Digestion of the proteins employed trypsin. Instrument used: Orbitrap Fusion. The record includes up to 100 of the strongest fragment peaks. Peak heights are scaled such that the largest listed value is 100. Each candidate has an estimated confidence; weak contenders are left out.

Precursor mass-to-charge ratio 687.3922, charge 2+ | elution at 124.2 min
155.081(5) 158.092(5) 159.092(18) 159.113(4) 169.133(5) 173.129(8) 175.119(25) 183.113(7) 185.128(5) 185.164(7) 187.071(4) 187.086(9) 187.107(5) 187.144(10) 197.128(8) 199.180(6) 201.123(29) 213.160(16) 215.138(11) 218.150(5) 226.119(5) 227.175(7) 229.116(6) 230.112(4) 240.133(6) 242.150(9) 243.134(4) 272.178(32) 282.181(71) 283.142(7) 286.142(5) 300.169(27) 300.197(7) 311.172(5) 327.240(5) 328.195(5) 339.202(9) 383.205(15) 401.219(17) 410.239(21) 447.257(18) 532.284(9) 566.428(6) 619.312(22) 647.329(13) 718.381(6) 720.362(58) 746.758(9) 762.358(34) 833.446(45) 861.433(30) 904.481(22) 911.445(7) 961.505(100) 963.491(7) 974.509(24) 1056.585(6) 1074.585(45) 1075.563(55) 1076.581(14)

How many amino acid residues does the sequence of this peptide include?
A total of 13 residues.

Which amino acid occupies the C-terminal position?
Arginine [R].

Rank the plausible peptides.
1. LSVLGAITSTQQR, probability 0.99

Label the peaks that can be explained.
158.092 y1-NH3, 159.113 int SV-CO, 173.129 a2, 175.119 y1, 183.113 b2-H2O, 185.128 int AI, 185.164 int VL-CO, 187.107 int SV, 187.144 int IT-CO, 197.128 int IT-H2O, 201.123 b2, 213.160 int VL, 215.138 int IT, 230.112 int TQ, 242.150 int LGA, 282.181 b3-H2O, 532.284 y4, 619.312 y5, 720.362 y6, 833.446 y7, 904.481 y8, 961.505 y9, 1056.585 y10-H2O, 1074.585 y10

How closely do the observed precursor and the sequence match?
Using the theoretical m/z of 687.3910, one obtains an error of +1.8 ppm.

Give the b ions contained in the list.
b2.